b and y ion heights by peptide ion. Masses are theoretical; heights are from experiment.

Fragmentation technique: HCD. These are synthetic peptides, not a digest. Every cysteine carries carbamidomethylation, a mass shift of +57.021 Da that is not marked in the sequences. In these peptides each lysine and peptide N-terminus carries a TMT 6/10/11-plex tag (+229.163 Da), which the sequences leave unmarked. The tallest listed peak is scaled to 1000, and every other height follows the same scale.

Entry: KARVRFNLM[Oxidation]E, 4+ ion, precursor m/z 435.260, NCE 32
148.060,411 [y1+] | 272.194,44 [b3+++] | 294.218,33 [b1++] | 295.096,56 [y2+] | 357.250,89 [b5+++]
406.273,67 [b6+++] | 444.287,1000 [b7+++] | 481.982,711 [b8+++] | 530.994,278 [b9+++] | 665.927,33 [b7++]
722.469,22 [b8++]

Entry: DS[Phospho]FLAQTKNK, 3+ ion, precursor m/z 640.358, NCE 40
345.197,910 [b1+] | 376.276,1000 [y1+] | 424.292,110 [y3++] | 474.816,200 [y4++] | 490.319,380 [y2+]
512.195,70 [b2+] | 538.845,160 [y5++] | 574.364,330 [y6++] | 630.906,160 [y7++] | 704.440,240 [y8++]
772.348,50 [b4+] | 787.939,100 [y9++] | 948.624,140 [y4+] | 1076.683,60 [y5+] | 1147.720,90 [y6+]

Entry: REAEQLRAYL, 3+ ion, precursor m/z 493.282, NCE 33
132.102,926 [y1+] | 193.639,333 [b1++] | 258.161,592 [b2++] | 293.679,111 [b3++] | 295.165,444 [y2+]
358.200,963 [b4++] | 366.202,148 [y3+] | 422.230,1000 [b5++] | 478.772,592 [b6++] | 522.303,444 [y4+]
635.388,666 [y5+] | 673.873,259 [b9++] | 763.446,852 [y6+] | 892.489,222 [y7+] | 963.526,296 [y8+]

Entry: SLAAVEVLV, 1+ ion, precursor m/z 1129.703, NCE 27
317.202,30 [b1+] | 430.286,90 [b2+] | 501.323,180 [b3+] | 572.361,320 [b4+] | 671.429,520 [b5+]
800.472,730 [b6+] | 899.540,1000 [b7+] | 1012.624,690 [b8+]

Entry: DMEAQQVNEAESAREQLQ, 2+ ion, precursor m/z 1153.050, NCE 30
147.076,50 [y1+] | 260.160,70 [y2+] | 345.197,510 [b1+] | 476.238,140 [b2+] | 605.280,510 [b3+]
673.363,80 [y5+] | 676.317,310 [b4+] | 744.400,90 [y6+] | 804.376,300 [b5+] | 831.432,380 [y7+]
894.923,150 [b14++] | 932.435,410 [b6+] | 959.444,250 [b15++] | 960.474,110 [y8+] | 1023.473,480 [b16++]
1031.503,720 [b7+] | 1080.016,1000 [b17++] | 1145.546,200 [b8+] | 1160.554,90 [y10+] | 1274.588,520 [b9+]
1345.625,100 [b10+] | 1373.666,210 [y12+] | 1474.668,140 [b11+] | 1501.724,120 [y13+] | 1629.783,70 [y14+]
1700.820,190 [y15+]